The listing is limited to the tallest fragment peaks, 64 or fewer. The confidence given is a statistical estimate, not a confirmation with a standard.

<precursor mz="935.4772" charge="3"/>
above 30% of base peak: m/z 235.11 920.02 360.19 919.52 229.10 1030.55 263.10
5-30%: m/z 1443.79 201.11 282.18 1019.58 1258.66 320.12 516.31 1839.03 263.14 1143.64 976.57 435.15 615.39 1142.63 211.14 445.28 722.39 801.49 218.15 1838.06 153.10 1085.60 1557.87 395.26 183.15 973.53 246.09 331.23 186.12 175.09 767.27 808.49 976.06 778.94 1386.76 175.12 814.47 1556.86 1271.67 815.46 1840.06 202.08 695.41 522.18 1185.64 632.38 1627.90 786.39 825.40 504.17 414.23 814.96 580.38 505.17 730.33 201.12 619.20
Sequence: DFGDSNMSLPLALGKDIGGDSVVANLAK
Est. probability: 99%
Molecular formula: C121H198N32O42S; Precursor mass error: +1.3 ppm; Share of listed intensity explained: 73%; Bond coverage: 21 of 27; Species: Ruegeria pomeroyi; Observed mass: 2803.410 Da; Residues whose order the peaks leave open: D1-F2, N6-M7, P10-L11, G19-D20, S21-V22, A27-K28
Identified fragments:
183.15: LP-CO internal
186.12: GK internal
201.12: y2-NH3+
202.08: SN internal
211.14: LP internal
218.15: y2+
235.11: a2+
246.09: NM internal
263.10: b2+
282.18: PLA internal
320.12: b3+
331.23: y3+
395.26: LPLA internal
414.23: LGKD internal
435.15: b4+
445.28: y4+
504.17: b5-H2O+
516.31: y5+
522.18: b5+
580.38: PLALGK internal
615.39: y6+
619.20: b6-NH3+
722.39: y15++
767.27: b7+
778.94: y16++
801.49: y8+
814.47: y17++
919.52: y19++
920.02: y19++ isotope
973.53: y10+
976.06: y20++
976.57: y20++ isotope
1019.58: y21++
1030.55: y11+
1143.64: y12+
1185.64: y24++
1258.66: y13+
1271.67: y26++
1386.76: y14+
1443.79: y15+
1556.86: y16+
1557.87: y16+ isotope
1627.90: y17+
1838.06: y19+

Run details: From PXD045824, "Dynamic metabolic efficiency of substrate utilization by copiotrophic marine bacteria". Species in the dataset: Alteromonas macleodii and Ruegeria pomeroyi DSS-3. The sample: strain: DSS-3; material: cells; medium: glucose + acetate. Protease used: trypsin. Mass spectrometer: Orbitrap Fusion.